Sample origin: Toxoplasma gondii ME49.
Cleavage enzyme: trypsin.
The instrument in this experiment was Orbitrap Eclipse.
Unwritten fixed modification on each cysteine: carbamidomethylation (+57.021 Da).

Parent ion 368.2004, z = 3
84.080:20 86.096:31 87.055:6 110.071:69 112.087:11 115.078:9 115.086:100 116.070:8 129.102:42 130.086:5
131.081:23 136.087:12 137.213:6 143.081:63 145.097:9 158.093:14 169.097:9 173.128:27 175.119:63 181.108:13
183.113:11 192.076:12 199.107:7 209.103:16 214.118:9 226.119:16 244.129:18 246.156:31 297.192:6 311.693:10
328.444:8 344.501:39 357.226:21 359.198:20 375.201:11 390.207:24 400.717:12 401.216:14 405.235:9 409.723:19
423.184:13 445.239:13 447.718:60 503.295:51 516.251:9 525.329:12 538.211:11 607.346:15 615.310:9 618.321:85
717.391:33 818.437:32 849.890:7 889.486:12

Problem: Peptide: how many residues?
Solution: Peptide length = 11 residues.

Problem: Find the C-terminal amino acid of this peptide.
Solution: Arginine [R].

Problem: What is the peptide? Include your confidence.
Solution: AAAATVDKEAR, near certain, 99%

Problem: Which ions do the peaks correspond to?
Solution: {"immonium K-NH3": 84.08, "immonium R-NH3": 112.09, "a2": 115.09, "b2": 143.08, "y1-NH3": 158.09, "y1": 175.12, "b3": 214.12, "int DK": 244.13, "y2": 246.16, "y6++": 359.20, "y3": 375.20, "y7-H2O++": 400.72, "y7++": 409.72, "y8++": 445.24, "y4": 503.30, "y5": 618.32, "y6": 717.39, "y7": 818.44}

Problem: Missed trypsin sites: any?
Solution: Yes: after K8 (1 in all).

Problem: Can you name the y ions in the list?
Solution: y1, y2, y3, y4, y5, y6, y7 and y8.

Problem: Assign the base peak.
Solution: The signal at m/z 115.086 corresponds to a2, namely the first 2 residues (AA), charge 1+, minus CO.